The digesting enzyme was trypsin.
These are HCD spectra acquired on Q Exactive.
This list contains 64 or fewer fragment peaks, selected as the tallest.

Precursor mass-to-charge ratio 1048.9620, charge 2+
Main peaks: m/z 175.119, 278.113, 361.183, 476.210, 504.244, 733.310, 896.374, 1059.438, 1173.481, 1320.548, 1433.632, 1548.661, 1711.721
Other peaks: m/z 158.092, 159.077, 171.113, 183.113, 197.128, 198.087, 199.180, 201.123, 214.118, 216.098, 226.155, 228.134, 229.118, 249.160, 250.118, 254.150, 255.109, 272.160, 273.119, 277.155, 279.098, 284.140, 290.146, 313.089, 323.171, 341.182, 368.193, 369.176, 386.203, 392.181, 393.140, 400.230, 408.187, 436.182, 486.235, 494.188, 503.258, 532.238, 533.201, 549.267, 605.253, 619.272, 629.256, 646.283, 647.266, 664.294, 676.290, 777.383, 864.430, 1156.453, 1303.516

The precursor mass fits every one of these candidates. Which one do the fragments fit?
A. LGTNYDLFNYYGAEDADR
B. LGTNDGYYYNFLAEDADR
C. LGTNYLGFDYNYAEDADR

Option: A; peptide: LGTNYDLFNYYGAEDADR. How many b and y ions does each candidate match? 20 for A, 10 for B and 12 for C.

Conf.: confident
Peaks accounted for: y1-NH3+ at 158.092, int(GT) at 159.077, b2+ at 171.113, y1+ at 175.119, int(TN-H2O) at 198.087, int(DL-CO) at 201.123, int(TN) at 216.098, int(DL) at 229.118, int(NY-CO) at 250.118, b3-H2O+ at 254.150, b3+ at 272.160, y2-NH3+ at 273.119, int(NY) at 278.113, int(YD) at 279.098, y2+ at 290.146, y3+ at 361.183, b4-H2O+ at 368.193, b4-NH3+ at 369.176, b4+ at 386.203, int(YDL) at 392.181, int(NYD) at 393.140, int(GTNY) at 436.182, y4+ at 476.210, int(TNYD) at 494.188, b5-NH3+ at 532.238, b5+ at 549.267, y5+ at 605.253, b6-H2O+ at 646.283, b6-NH3+ at 647.266, b6+ at 664.294, y6+ at 676.290, y7+ at 733.310, b7+ at 777.383, y8+ at 896.374, y9+ at 1059.438, y10-NH3+ at 1156.453, y10+ at 1173.481, y11-NH3+ at 1303.516, y11+ at 1320.548, y12+ at 1433.632, y13+ at 1548.661, y14+ at 1711.721